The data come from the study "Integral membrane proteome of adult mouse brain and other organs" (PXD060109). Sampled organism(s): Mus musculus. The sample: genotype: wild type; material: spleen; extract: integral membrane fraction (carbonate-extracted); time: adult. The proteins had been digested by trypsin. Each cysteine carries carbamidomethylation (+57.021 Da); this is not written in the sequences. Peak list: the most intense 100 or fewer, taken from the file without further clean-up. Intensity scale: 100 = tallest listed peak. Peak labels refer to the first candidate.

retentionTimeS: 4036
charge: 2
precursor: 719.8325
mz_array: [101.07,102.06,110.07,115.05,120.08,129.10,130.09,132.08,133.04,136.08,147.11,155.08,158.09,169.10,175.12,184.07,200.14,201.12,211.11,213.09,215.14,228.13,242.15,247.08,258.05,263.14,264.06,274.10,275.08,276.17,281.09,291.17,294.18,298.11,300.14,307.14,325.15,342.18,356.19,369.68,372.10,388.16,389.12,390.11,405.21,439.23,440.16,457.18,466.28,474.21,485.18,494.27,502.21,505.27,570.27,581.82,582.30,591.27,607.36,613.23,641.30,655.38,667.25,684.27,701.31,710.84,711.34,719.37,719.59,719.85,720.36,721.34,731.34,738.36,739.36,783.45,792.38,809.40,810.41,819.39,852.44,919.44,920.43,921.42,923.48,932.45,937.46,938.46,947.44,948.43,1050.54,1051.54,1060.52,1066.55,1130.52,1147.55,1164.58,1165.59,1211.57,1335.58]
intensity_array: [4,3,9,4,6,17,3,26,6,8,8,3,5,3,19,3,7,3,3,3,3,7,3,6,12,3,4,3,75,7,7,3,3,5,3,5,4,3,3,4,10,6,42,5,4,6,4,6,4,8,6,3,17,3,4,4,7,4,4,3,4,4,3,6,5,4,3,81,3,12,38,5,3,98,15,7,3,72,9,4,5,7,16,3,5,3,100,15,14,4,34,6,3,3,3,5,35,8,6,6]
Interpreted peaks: 175.12 = y1 | 276.17 = y2 | 439.23 = y3 | 570.27 = y4 | 738.36 = y6 | 369.68 = y6^2 | 809.40 = y7 | 405.21 = y7^2 | 937.46 = y8 | 1050.54 = y9 | 1164.58 = y10 | 275.08 = b2 | 389.12 = b3 | 502.21 = b4 | 158.09 = y1-NH3 | 792.38 = y7-NH3 | 919.44 = y8-H2O | 920.43 = y8-NH3 | 1147.55 = y10-NH3 | 258.05 = b2-NH3 | 372.10 = b3-NH3 | 485.18 = b4-NH3 | 684.27 = b6-NH3 | 247.08 = a2 | 474.21 = a4 | 169.10 = internal-AP | 200.14 = internal-NI-CO | 228.13 = internal-NI | 242.15 = internal-IQ | 300.14 = internal-PAM | 356.19 = internal-NIQ | 388.16 = internal-CNI | 101.07 = immonium Q | 133.04 = immonium C(cam) | 136.08 = immonium Y | 739.36 = y6 M+1 | 810.41 = y7 M+1 | 938.46 = y8 M+1 | 1051.54 = y9 M+1 | 1165.59 = y10 M+1
Match: NCNIQAPAMYTR
Confidence: high, 99%
Backbone bonds with an ion: 9 of 11 | Protein: Chymopasin (Ctrl, Q9ER05) | Position in protein: 238-249 | Protein's organism: Mus musculus | Residues the ladder does not order: N1-C2, P7-A8